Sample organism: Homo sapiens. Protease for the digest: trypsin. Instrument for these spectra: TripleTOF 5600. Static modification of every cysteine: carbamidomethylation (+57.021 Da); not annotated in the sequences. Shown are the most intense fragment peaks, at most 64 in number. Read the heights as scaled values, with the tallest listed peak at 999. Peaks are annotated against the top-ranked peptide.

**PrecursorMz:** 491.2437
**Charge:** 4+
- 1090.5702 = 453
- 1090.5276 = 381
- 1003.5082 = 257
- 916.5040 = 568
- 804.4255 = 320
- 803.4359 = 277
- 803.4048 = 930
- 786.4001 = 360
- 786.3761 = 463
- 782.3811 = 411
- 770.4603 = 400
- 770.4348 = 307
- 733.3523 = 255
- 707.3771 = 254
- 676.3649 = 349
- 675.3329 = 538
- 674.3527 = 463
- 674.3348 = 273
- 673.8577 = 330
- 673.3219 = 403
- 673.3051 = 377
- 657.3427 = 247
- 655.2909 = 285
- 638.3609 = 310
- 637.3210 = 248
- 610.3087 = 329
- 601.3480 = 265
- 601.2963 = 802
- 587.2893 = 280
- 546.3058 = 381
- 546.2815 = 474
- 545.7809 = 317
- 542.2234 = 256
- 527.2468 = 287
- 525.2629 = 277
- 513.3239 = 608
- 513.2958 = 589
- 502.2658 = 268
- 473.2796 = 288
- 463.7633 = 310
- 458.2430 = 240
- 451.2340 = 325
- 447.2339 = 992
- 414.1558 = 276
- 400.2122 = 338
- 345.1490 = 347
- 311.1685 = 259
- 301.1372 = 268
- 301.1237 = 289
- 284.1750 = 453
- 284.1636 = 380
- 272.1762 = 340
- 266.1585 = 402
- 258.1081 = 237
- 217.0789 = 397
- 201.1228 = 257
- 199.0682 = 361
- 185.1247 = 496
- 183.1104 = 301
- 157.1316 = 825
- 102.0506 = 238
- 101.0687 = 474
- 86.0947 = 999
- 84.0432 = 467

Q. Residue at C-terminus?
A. It is lysine (K).

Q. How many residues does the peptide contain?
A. 19 residues.

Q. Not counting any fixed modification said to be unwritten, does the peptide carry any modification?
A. No modifications to list.

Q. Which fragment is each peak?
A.
y2	284.1750
y3	447.2339
y4	546.3058
y5	675.3329
y6	803.4048
y7	916.5040
y8	1003.5082
y8^2	502.2658
y9	1090.5702
y9^2	545.7809
b5	400.2122
b8	673.3219
y5-H2O	657.3427
y6-NH3	786.3761
y10-NH3^2	601.2963
b4-H2O	311.1685
a2	157.1316
int. EGA	258.1081
imm E-H2O	84.0432
imm L/I	86.0947

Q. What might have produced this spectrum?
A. AIGSASEGAQSSLQEVYHK (0.99)

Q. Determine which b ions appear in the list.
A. b5 and b8.

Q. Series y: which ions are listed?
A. y2, y3, y4, y5, y6, y7, y8 and y9.

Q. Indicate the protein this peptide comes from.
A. Proteasome subunit alpha type-5 (PSMA5, P28066), residues 169 to 187.